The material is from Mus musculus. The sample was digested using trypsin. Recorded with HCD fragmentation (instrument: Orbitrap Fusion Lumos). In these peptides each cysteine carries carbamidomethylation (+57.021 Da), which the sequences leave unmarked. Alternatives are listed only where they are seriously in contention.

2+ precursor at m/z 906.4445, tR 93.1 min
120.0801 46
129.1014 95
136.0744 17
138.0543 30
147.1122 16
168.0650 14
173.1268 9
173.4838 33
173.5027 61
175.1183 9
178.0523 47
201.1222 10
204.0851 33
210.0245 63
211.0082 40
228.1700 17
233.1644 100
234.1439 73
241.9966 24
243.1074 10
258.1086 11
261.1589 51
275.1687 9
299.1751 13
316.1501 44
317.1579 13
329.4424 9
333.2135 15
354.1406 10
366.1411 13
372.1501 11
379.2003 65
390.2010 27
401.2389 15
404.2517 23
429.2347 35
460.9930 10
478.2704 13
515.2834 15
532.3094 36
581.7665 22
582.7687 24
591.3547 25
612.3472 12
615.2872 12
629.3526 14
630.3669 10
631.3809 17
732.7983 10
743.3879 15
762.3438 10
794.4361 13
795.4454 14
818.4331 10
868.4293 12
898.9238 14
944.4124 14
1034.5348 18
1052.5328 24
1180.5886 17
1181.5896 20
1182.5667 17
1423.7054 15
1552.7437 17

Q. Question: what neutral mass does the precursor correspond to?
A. 1810.874 Da, from (m/z − 1.00728) × 2.

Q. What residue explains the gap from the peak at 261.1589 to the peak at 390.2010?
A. The gap amounts to 129.0421; the matching residue is glutamate (E) at residue mass 129.0426.

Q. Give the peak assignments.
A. 234.1439 y2 +KS, 333.2135 y3 +V, 404.2517 y4 +A, 532.3094 y5 +Q, 631.3809 y6 +V, 794.4361 y7 +Y, 1180.5886 y10 +EQE, 261.1589 b2 +FL, 390.2010 b3 +E, 515.2834 y5-NH3, 1034.5348 y9-NH3, 615.2872 b5-NH3, 233.1644 a2, 354.1406 int ENQ-H2O, 372.1501 int ENQ, 120.0801 immonium F, 136.0744 immonium Y, 1181.5896 y10 isotope

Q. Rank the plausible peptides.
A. {"FLENQEQEYVQAVKS": 0.99}